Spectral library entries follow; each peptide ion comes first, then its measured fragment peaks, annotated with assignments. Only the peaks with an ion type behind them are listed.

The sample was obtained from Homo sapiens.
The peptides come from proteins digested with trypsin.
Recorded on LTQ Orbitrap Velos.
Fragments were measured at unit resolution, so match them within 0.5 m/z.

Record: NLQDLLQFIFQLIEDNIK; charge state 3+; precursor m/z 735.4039
1) 489.28 0.483 = y4
2) 560.43 0.155 = y9++
3) 566.32 0.145 = b5-H2O
4) 567.23 0.529 = b5-NH3
5) 601.25 1.000 = y5-NH3
6) 602.28 0.424 = y5-NH3 13C
7) 617.27 0.305 = y10++ or b10++
8) 618.30 0.616 = y5
9) 619.36 0.145 = y5 13C
10) 690.29 0.298 = y11++
11) 697.48 0.338 = b6
12) 698.45 0.134 = b6 13C
13) 794.19 0.321 = b13++
14) 825.49 0.212 = b7
15) 826.69 0.123 = b7 13C
16) 844.58 0.267 = y7
17) 972.60 0.329 = y8 or b8
18) 989.30 0.315 = y16++
19) 1029.86 0.612 = b17++
20) 1085.61 0.253 = b9
21) 1086.79 0.148 = b9 13C
22) 1119.70 0.193 = y9
Confidence: 99%